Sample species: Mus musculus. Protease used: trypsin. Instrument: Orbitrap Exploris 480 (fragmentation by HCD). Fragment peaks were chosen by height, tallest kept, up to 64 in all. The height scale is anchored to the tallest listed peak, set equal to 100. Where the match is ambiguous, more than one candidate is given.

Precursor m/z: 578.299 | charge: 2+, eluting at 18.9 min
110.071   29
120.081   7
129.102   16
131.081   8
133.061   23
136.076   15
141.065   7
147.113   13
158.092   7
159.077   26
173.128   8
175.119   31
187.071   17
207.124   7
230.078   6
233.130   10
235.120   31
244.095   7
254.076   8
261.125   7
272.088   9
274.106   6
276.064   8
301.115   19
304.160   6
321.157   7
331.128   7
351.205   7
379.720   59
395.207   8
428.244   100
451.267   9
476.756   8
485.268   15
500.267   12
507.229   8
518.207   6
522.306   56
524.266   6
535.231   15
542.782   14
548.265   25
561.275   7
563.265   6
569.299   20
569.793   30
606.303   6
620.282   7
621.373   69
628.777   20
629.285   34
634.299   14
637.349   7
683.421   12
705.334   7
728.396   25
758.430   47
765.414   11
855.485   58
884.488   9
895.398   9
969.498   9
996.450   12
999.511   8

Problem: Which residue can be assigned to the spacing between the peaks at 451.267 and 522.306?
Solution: With a residue mass of 71.037, alanine (A) matches the gap of 71.039.

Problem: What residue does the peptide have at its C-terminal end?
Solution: The residue is arginine (R).

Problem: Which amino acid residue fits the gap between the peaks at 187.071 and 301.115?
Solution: gap=114.044; residue=asparagine (N); residue mass=114.043

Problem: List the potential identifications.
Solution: ADNPHVALYR
Probability correct: 0.99
Alternatives: none found

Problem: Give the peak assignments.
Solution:
110.071: immonium H
136.076: immonium Y
158.092: y1-NH3
159.077: a2
175.119: y1
187.071: b2
207.124: internal-PH-CO
230.078: internal-DN
235.120: internal-PH
301.115: b3
321.157: y2-NH3
379.720: y6 2+
428.244: y7 2+
451.267: y3
476.756: y8-NH3 2+
485.268: y8 2+
507.229: a5
522.306: y4
535.231: b5
542.782: y9 2+
569.299: precursor-H2O 2+
606.303: a6
621.373: y5
634.299: b6
705.334: b7
758.430: y6
855.485: y7

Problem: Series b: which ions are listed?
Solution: b2, b3, b5, b6 and b7.

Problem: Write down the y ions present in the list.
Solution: y1, y3, y4, y5, y6, y7, y8 and y9.

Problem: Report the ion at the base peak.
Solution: mz=428.244; ion=y7 2+; description=the last 7 residues (PHVALYR), charge 2+

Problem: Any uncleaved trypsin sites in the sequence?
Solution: None present.